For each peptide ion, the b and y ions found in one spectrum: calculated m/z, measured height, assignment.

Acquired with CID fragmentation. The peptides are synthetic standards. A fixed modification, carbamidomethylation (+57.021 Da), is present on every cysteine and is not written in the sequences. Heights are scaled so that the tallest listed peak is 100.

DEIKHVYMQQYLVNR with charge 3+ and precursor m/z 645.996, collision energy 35
m/z 245.077 I 16 = b(2)
m/z 251.161 I 1 = y(4)++
m/z 289.162 I 14 = y(2)
m/z 312.161 I 2 = b(5)++
m/z 332.692 I 2 = y(5)++
m/z 358.161 I 7 = b(3)
m/z 361.695 I 1 = b(6)++
m/z 388.230 I 49 = y(3)
m/z 396.722 I 1 = y(6)++
m/z 443.227 I 14 = b(7)++
m/z 460.751 I 7 = y(7)++
m/z 486.256 I 2 = b(4)
m/z 501.314 I 64 = y(4)
m/z 508.747 I 11 = b(8)++
m/z 526.271 I 15 = y(8)++
m/z 572.776 I 31 = b(9)++
m/z 607.803 I 10 = y(9)++
m/z 623.315 I 12 = b(5)
m/z 636.806 I 69 = b(10)++
m/z 664.378 I 100 = y(5)
m/z 718.337 I 35 = b(11)++
m/z 722.383 I 27 = b(6)
m/z 725.867 I 20 = y(11)++
m/z 774.879 I 35 = b(12)++
m/z 789.914 I 22 = y(12)++
m/z 792.436 I 55 = y(6)
m/z 824.414 I 13 = b(13)++
m/z 846.456 I 16 = y(13)++
m/z 881.435 I 7 = b(14)++
m/z 885.446 I 25 = b(7)
m/z 920.495 I 25 = y(7)
m/z 1016.487 I 15 = b(8)
m/z 1051.535 I 10 = y(8)
m/z 1144.546 I 5 = b(9)
m/z 1214.599 I 3 = y(9)
m/z 1272.604 I 2 = b(10)
m/z 1313.667 I 1 = y(10)
m/z 1435.667 I 1 = b(11)

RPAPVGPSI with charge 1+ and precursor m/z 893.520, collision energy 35
m/z 254.161 I 10 = b(2)
m/z 316.187 I 9 = y(3)
m/z 325.198 I 8 = b(3)
m/z 373.208 I 15 = y(4)
m/z 422.251 I 10 = b(4)
m/z 472.277 I 2 = y(5)
m/z 521.319 I 19 = b(5)
m/z 569.329 I 94 = y(6)
m/z 578.341 I 20 = b(6)
m/z 640.366 I 43 = y(7)
m/z 675.394 I 5 = b(7)
m/z 737.419 I 42 = y(8)
m/z 762.426 I 100 = b(8)

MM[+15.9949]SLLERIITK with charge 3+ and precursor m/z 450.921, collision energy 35
m/z 147.113 I 2 = y(1)
m/z 248.160 I 3 = y(2)
m/z 279.083 I 12 = b(2)
m/z 315.719 I 6 = y(5)++
m/z 361.245 I 2 = y(3)
m/z 366.115 I 2 = b(3)
m/z 380.240 I 3 = y(6)++
m/z 436.782 I 11 = y(7)++
m/z 439.217 I 9 = b(7)++
m/z 474.329 I 2 = y(4)
m/z 479.199 I 1 = b(4)
m/z 493.324 I 5 = y(8)++
m/z 495.759 I 4 = b(8)++
m/z 536.840 I 100 = y(9)++
m/z 552.301 I 4 = b(9)++
m/z 592.283 I 2 = b(5)
m/z 602.825 I 8 = b(10)++
m/z 610.358 I 65 = y(10)++
m/z 630.430 I 1 = y(5)
m/z 721.326 I 1 = b(6)
m/z 759.472 I 1 = y(6)
m/z 872.556 I 1 = y(7)
m/z 877.427 I 1 = b(7)
m/z 985.640 I 1 = y(8)
m/z 990.511 I 1 = b(8)
m/z 1103.595 I 1 = b(9)

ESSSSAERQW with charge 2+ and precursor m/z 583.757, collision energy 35
m/z 205.097 I 44 = y(1)
m/z 217.082 I 5 = b(2)
m/z 304.114 I 3 = b(3)
m/z 333.156 I 24 = y(2)
m/z 345.172 I 6 = y(5)++
m/z 388.688 I 3 = y(6)++
m/z 391.146 I 3 = b(4)
m/z 417.683 I 7 = b(8)++
m/z 432.204 I 11 = y(7)++
m/z 475.720 I 25 = y(8)++
m/z 478.178 I 8 = b(5)
m/z 481.712 I 15 = b(9)++
m/z 489.257 I 92 = y(3)
m/z 519.236 I 4 = y(9)++
m/z 549.215 I 11 = b(6)
m/z 618.299 I 100 = y(4)
m/z 678.258 I 7 = b(7)
m/z 689.337 I 76 = y(5)
m/z 776.369 I 51 = y(6)
m/z 834.359 I 21 = b(8)
m/z 863.401 I 17 = y(7)
m/z 950.433 I 21 = y(8)
m/z 962.417 I 51 = b(9)
m/z 1037.465 I 1 = y(9)

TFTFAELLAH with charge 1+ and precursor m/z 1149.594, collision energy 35
m/z 340.198 I 15 = y(3)
m/z 350.171 I 2 = b(3)
m/z 453.282 I 27 = y(4)
m/z 497.239 I 2 = b(4)
m/z 568.277 I 10 = b(5)
m/z 582.325 I 4 = y(5)
m/z 653.362 I 18 = y(6)
m/z 697.319 I 25 = b(6)
m/z 800.430 I 18 = y(7)
m/z 810.403 I 78 = b(7)
m/z 901.478 I 57 = y(8)
m/z 923.487 I 64 = b(8)
m/z 994.524 I 100 = b(9)
m/z 1048.546 I 6 = y(9)

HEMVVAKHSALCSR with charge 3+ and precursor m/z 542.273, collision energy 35
m/z 175.119 I 4 = y(1)
m/z 199.578 I 1 = b(3)++
m/z 211.594 I 1 = y(3)++
m/z 249.112 I 14 = b(4)++
m/z 262.151 I 2 = y(2)
m/z 267.109 I 28 = b(2)
m/z 268.136 I 4 = y(4)++
m/z 298.647 I 1 = b(5)++
m/z 334.165 I 1 = b(6)++
m/z 347.171 I 1 = y(6)++
m/z 398.149 I 11 = b(3)
m/z 398.213 I 11 = b(7)++
m/z 415.701 I 84 = y(7)++
m/z 422.182 I 8 = y(3)
m/z 479.748 I 6 = y(8)++
m/z 497.218 I 18 = b(4)
m/z 510.258 I 30 = b(9)++
m/z 515.267 I 19 = y(9)++
m/z 535.266 I 15 = y(4)
m/z 545.777 I 1 = b(10)++
m/z 564.801 I 9 = y(10)++
m/z 596.286 I 23 = b(5)
m/z 602.319 I 7 = b(11)++
m/z 606.303 I 34 = y(5)
m/z 614.335 I 10 = y(11)++
m/z 667.323 I 38 = b(6)
m/z 679.855 I 100 = y(12)++
m/z 682.334 I 4 = b(12)++
m/z 693.335 I 89 = y(6)
m/z 725.850 I 6 = b(13)++
m/z 744.377 I 74 = y(13)++
m/z 795.418 I 38 = b(7)
m/z 830.394 I 38 = y(7)
m/z 932.477 I 1 = b(8)
m/z 958.489 I 3 = y(8)
m/z 1019.509 I 1 = b(9)
m/z 1029.526 I 2 = y(9)
m/z 1128.594 I 1 = y(10)
m/z 1203.630 I 1 = b(11)
m/z 1227.663 I 1 = y(11)

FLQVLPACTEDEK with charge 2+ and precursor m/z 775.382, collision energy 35
m/z 261.160 I 2 = b(2)
m/z 276.155 I 1 = y(2)
m/z 389.218 I 9 = b(3)
m/z 391.155 I 1 = y(6)++
m/z 391.182 I 1 = y(3)
m/z 475.200 I 2 = y(8)++
m/z 488.287 I 11 = b(4)
m/z 520.225 I 1 = y(4)
m/z 531.742 I 1 = y(9)++
m/z 581.276 I 1 = y(10)++
m/z 601.371 I 40 = b(5)
m/z 621.273 I 1 = y(5)
m/z 645.306 I 8 = y(11)++
m/z 698.424 I 1 = b(6)
m/z 701.848 I 1 = y(12)++
m/z 769.461 I 1 = b(7)
m/z 781.303 I 1 = y(6)
m/z 852.340 I 2 = y(7)
m/z 929.491 I 1 = b(8)
m/z 949.393 I 100 = y(8)
m/z 1030.539 I 1 = b(9)
m/z 1062.477 I 29 = y(9)
m/z 1159.582 I 1 = b(10)
m/z 1161.546 I 11 = y(10)
m/z 1274.609 I 2 = b(11)
m/z 1289.604 I 2 = y(11)
m/z 1402.688 I 1 = y(12)
m/z 1403.651 I 1 = b(12)